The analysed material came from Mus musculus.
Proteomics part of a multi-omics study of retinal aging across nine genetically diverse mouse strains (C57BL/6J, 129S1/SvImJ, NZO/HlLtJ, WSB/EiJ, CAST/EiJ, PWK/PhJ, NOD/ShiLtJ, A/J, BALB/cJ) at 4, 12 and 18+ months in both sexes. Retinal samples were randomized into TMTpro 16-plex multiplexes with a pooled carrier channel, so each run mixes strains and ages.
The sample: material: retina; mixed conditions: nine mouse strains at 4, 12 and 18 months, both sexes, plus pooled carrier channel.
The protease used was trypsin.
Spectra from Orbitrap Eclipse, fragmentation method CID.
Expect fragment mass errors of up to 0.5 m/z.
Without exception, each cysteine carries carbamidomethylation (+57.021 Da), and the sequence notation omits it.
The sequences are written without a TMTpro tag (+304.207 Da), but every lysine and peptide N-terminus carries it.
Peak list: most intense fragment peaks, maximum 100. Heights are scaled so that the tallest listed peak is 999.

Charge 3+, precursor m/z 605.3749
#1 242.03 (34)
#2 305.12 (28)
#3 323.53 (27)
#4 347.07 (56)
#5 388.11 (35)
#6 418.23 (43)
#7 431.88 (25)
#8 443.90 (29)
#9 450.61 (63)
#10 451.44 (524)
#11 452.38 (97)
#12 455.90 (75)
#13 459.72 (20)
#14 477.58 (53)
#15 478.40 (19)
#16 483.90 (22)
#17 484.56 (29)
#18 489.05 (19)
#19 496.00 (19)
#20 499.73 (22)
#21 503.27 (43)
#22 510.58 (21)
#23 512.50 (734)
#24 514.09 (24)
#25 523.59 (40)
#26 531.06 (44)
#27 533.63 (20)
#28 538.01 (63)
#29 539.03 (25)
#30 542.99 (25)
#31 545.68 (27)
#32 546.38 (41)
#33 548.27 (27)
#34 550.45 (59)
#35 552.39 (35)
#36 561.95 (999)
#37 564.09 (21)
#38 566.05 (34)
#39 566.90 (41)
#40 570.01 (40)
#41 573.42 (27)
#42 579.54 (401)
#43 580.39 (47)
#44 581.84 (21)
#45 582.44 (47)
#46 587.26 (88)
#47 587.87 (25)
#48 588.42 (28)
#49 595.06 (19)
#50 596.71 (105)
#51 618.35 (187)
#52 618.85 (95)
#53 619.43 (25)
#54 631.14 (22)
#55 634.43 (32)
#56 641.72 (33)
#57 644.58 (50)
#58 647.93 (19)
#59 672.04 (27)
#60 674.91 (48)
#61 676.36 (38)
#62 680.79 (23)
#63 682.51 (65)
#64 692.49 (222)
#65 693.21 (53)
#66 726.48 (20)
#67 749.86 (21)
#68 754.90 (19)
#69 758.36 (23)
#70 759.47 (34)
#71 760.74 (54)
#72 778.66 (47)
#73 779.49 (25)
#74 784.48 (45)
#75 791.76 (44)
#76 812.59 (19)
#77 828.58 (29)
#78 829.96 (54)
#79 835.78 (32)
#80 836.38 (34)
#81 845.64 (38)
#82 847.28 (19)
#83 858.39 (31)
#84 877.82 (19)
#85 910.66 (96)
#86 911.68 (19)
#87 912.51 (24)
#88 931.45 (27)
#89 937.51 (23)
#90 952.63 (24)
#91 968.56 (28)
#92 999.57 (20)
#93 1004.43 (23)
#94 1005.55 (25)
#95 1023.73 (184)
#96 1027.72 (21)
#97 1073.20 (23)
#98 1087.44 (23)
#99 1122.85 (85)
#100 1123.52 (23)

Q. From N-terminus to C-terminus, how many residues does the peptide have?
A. Number of residues: 10.

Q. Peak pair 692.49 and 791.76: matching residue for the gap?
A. The residue matching the gap of 99.27 is valine (V), residue mass 99.07.

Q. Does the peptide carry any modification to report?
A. No modification to report.

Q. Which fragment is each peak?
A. 451.44 = y1 | 579.54 = y2 | 692.49 = y3 | 791.76 = y4 | 910.66 = b5 | 1023.73 = b6 | 512.50 = b6^2+ | 1122.85 = b7 | 561.95 = b7^2+ | 618.35 = b8^2+ | 452.38 = y1 isotope | 580.39 = y2 isotope | 911.68 = b5 isotope

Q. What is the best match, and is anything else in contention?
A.
1. LVFDMLVLQK - 99%

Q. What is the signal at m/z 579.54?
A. Identity of m/z 579.54: y2 - the last 2 residues (QK), charge 1+.

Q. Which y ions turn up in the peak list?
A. y1, y2, y3 and y4.